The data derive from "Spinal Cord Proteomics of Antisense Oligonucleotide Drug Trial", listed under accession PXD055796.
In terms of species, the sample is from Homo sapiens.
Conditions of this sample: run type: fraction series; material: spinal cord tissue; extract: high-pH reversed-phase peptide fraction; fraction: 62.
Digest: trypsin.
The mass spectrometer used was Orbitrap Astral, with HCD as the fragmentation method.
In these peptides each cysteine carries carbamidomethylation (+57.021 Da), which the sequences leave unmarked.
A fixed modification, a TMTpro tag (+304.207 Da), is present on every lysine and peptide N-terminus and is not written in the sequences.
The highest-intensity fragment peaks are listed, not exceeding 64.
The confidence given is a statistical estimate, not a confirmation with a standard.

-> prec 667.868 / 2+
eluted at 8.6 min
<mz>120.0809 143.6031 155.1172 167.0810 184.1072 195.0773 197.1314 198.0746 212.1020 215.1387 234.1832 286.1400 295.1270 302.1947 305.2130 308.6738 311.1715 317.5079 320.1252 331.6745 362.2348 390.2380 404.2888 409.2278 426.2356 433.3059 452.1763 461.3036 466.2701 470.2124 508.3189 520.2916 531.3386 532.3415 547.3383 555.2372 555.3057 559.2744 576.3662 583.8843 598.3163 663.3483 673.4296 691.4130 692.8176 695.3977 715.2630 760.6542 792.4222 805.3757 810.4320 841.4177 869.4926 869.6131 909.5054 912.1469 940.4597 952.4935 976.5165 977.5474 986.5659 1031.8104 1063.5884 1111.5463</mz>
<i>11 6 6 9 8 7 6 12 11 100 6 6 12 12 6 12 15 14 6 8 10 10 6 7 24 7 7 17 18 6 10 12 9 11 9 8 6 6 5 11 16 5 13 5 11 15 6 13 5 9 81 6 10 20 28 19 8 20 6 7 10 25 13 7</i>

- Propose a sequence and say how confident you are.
  GVAYDVPNPV
P(correct): 0.99

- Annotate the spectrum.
  y2+	215.1387
tag ion	305.2130
y3-H2O+	311.1715
b1+	362.2348
y4+	426.2356
a2+	433.3059
b2+	461.3036
b3+	532.3415
b4+	695.3977
b5-H2O+	792.4222
b5+	810.4320
b6+	909.5054